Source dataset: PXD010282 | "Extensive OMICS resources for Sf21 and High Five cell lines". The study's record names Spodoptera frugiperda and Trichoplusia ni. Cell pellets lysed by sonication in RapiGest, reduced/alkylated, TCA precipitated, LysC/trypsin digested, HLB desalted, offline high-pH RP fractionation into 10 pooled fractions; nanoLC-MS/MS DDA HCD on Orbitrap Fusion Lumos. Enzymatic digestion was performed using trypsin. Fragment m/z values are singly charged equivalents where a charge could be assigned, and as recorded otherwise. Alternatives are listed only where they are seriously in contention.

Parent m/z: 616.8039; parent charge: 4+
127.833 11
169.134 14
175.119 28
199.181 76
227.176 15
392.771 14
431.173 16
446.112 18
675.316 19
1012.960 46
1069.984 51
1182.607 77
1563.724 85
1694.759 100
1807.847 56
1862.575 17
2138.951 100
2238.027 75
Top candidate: IIVDSEIMHEDDRLWPQPDR
Confidence in the match: 90%
Close rivals: n/a
Elemental formula: C107H166N30O35S
Calculated mass: 2463.1853 Da
Bonds covered: 8 of 19
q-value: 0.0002
Residues the ladder does not order: S5-E6, H9-D11, D12-D19
Marked peaks:
127.833 11 n/a
169.134 14 n/a
175.119 28 y1
199.181 76 a2
227.176 15 b2
392.771 14 n/a
431.173 16 n/a
446.112 18 n/a
675.316 19 y16+++
1012.960 46 n/a
1069.984 51 y17++
1182.607 77 y9
1563.724 85 y12
1694.759 100 y13
1807.847 56 y14
1862.575 17 n/a
2138.951 100 y17
2238.027 75 y18